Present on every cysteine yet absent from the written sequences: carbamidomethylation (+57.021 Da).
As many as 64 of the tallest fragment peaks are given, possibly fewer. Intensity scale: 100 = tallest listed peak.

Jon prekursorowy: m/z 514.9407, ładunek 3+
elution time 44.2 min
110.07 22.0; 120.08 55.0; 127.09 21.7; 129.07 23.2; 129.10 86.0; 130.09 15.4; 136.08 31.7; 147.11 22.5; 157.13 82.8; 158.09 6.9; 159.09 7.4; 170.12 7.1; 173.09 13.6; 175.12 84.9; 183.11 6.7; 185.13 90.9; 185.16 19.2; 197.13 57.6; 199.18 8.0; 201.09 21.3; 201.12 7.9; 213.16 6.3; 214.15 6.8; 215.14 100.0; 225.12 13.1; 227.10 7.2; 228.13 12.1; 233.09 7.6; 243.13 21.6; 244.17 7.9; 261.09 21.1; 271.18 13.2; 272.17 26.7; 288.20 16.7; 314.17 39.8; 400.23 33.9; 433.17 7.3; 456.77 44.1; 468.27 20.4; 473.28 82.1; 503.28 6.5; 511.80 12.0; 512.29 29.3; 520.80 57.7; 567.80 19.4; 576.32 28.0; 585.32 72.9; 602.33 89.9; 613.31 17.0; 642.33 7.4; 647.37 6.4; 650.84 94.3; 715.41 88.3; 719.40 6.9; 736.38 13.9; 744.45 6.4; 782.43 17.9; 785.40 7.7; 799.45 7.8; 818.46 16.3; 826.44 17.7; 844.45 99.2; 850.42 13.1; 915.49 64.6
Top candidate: EIMEQLNTVGRPR
Assignment confidence: 99%
Also possible: n/a
Chemical formula: C64H111N21O21S | Theoretical neutral mass: 1541.7984 Da | Precursor error: +1.2 ppm | Intensity explained: 34% | Bonds covered: 7 of 12 | Taxon: Dreissena polymorpha | Neutral mass: 1541.800 Da | Residues whose order the peaks leave open: E1-I2, N7-R11
Ion assignments: 158.09 -> y1-NH3; 175.12 -> y1; 215.14 -> a2; 225.12 -> b2-H2O; 243.13 -> b2; 272.17 -> y2; 400.23 -> y7^2; 456.77 -> y8^2; 468.27 -> y4-NH3; 511.80 -> y9-H2O^2; 512.29 -> y9-NH3^2; 520.80 -> y9^2; 576.32 -> y10-H2O^2; 585.32 -> y10^2; 642.33 -> y11-NH3^2; 650.84 -> y11^2; 782.43 -> y7-NH3; 799.45 -> y7
Looks chimeric with: LAELEGQLR, 2+, precursor 514.79. Ions: 185.13 -> b2; 288.20 -> y2; 314.17 -> b3; 473.28 -> y4; 602.33 -> y5; 715.41 -> y6; 844.45 -> y7; 915.49 -> y8

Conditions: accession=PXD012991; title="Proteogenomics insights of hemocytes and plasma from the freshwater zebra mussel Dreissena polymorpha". Organism(s): Dreissena polymorpha. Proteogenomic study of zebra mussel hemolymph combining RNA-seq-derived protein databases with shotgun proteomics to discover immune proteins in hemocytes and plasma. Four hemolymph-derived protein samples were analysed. Digestion: trypsin. The experiment used Q Exactive as its mass spectrometer.